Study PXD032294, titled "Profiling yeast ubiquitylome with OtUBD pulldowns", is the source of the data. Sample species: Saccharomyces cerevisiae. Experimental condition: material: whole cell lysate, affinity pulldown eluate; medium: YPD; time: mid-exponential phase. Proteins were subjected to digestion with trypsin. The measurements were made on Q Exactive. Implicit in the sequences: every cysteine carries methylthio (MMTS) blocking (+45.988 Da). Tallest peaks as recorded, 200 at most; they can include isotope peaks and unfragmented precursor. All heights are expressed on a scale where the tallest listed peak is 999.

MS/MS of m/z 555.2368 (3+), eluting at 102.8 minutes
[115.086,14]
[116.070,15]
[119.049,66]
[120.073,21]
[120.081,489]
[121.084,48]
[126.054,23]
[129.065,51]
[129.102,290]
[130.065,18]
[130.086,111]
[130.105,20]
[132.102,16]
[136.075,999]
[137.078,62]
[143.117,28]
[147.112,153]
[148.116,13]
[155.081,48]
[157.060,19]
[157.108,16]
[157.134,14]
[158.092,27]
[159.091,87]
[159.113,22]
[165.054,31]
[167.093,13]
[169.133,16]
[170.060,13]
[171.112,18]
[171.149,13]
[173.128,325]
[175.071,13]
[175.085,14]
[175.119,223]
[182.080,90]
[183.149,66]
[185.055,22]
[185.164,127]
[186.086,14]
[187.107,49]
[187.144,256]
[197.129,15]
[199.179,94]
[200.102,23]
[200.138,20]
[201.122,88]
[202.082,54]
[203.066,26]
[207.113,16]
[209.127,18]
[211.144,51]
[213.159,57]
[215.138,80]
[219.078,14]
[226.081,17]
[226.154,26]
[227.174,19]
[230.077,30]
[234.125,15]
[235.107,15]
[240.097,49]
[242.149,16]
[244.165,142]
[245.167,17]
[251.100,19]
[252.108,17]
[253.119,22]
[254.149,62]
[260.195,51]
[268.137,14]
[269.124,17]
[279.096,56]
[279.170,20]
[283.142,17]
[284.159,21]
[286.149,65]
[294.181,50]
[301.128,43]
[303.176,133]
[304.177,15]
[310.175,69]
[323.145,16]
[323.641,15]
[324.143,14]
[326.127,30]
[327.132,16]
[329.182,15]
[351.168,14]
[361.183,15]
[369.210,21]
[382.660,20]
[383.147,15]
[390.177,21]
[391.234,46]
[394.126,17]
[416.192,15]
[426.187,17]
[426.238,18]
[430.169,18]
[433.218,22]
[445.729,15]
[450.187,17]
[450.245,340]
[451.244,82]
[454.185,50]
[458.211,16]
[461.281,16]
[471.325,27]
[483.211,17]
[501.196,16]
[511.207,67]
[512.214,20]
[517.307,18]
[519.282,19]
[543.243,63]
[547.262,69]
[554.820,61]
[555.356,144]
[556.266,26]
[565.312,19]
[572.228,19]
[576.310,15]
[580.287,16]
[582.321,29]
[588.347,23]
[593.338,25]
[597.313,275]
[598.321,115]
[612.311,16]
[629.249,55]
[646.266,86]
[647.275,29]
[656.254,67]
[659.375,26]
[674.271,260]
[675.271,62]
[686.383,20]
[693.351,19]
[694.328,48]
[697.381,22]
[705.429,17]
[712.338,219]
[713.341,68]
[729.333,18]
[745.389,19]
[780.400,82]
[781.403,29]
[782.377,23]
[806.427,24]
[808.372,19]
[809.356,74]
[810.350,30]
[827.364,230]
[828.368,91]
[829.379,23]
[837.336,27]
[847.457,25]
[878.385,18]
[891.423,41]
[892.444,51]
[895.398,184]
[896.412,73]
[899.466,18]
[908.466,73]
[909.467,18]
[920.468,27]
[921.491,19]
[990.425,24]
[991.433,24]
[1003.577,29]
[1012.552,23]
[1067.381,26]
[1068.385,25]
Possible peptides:
1. MGHGAGYYDDFFQR, 0.99
Monoisotopic mass: 1662.6885 Da
Precursor error: +0.0 ppm
Matched intensity: 46%
Cleavages seen: 11 of 13
Source protein: 5-formyltetrahydrofolate cyclo-ligase (FAU1, P40099)
Protein positions: 150-163
Organism: Saccharomyces cerevisiae
Stretches of unproven order: M1-H3
What each peak is: immonium F at 120.081, immonium F iso1 at 121.084, int. GA at 129.065, immonium Y at 136.075, immonium Y iso1 at 137.078, y1-H2O at 157.108, y1-NH3 at 158.092, y1 at 175.119, int. GAG at 186.086, int. YD-CO at 251.100, int. GHG at 252.108, int. YD at 279.096, y2-NH3 at 286.149, y2 at 303.176, y2 iso1 at 304.177, int. GHGA at 323.145, b3 at 326.127, int. YY at 327.132, b4 at 383.147, int. YDD at 394.126, y3-NH3 at 433.218, y3 at 450.245, y3 iso1 at 451.244, b5 at 454.185, a6 at 483.211, b6 at 511.207, b6 iso1 at 512.214, y4-NH3 at 580.287, y4 at 597.313, y4 iso1 at 598.321, b7-H2O at 656.254, b7 at 674.271, b7 iso1 at 675.271, y5-H2O at 694.328, y5 at 712.338, y5 iso1 at 713.341, y6-H2O at 809.356, y6 at 827.364, y6 iso1 at 828.368, b8 at 837.336, y7 at 990.425, y7 iso1 at 991.433, b10 at 1067.381, b10 iso1 at 1068.385